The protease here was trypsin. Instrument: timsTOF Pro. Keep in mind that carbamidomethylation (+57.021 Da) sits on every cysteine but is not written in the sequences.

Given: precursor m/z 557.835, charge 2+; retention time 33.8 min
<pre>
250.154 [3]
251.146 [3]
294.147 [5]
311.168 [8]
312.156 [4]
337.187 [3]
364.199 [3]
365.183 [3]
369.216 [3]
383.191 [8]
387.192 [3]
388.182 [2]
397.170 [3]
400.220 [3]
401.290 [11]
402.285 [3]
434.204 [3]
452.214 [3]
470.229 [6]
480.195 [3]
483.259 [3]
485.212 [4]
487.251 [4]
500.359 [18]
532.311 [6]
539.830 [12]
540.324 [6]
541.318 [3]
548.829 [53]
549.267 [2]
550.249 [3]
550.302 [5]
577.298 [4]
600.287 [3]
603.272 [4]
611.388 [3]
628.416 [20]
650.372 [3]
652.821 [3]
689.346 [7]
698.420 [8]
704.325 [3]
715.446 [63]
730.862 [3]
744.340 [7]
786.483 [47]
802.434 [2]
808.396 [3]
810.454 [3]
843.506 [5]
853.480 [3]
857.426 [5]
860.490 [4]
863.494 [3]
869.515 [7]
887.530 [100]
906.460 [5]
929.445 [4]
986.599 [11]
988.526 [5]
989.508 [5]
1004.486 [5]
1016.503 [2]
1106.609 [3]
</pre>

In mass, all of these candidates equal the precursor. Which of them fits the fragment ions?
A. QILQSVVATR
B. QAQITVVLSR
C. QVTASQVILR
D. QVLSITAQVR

Best fit: C
In terms of matched b and y ions, the counts are 1 for A, 1 for B, 9 for C and 2 for D.

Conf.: very strong, 99%
Fragment annotation: 311.168 is b3-H2O, 312.156 is b3-NH3, 383.191 is b4-NH3, 388.182 is internal TASQ, 400.220 is b4, 401.290 is y3, 470.229 is b5-NH3, 487.251 is b5, 500.359 is y4, 548.829 is parent-H2O++, 611.388 is y5-NH3, 628.416 is y5, 698.420 is y6-NH3, 715.446 is y6, 786.483 is y7, 869.515 is y8-H2O, 887.530 is y8, 986.599 is y9